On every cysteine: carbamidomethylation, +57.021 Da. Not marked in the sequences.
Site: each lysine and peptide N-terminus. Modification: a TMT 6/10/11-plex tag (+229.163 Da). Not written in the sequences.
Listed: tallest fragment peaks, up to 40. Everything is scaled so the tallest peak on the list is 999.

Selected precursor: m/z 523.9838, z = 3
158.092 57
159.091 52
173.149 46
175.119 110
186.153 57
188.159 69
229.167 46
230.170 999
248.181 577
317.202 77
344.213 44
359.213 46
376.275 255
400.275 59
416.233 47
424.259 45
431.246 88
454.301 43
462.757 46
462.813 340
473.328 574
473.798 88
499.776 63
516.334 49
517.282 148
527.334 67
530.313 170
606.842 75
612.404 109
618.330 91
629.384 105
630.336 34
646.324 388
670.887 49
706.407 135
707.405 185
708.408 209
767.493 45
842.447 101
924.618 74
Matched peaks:
mz,ion
230.170,tag ion
317.202,b1
376.275,y1
454.301,y6-NH3 2+
462.813,y6 2+
473.328,y2
517.282,b3
527.334,y7 2+
612.404,y3-NH3
618.330,a4
646.324,b4
842.447,b6
924.618,y6
Possible peptides:
1) SAEEPVVRPK, 0.99
Modifications: only the fixed ones; Theoretical neutral mass: 1568.9292 Da; Precursor mass error: +0.2 ppm; Explained intensity: 56%; Cleavages seen: 6 of 9; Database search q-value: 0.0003; Source protein: E3 ubiquitin-protein ligase Praja-1 (PJA1, Q8NG27); Location: 250-259; Taxon: Homo sapiens; Stretches of unproven order: A2-E3, P5-V6, V7-R8

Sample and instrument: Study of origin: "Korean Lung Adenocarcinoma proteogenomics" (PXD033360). Sample species: Homo sapiens. Conditions of this sample: material: lung tissue; clinical group: never-smoker lung adenocarcinoma without EGFR or ALK alteration; extract: tryptic peptides, high-pH reversed-phase fraction, global proteome; fraction: 11. Enzymatic digestion was performed using trypsin. Mass spectrometer: Q Exactive. Fragmentation method: HCD.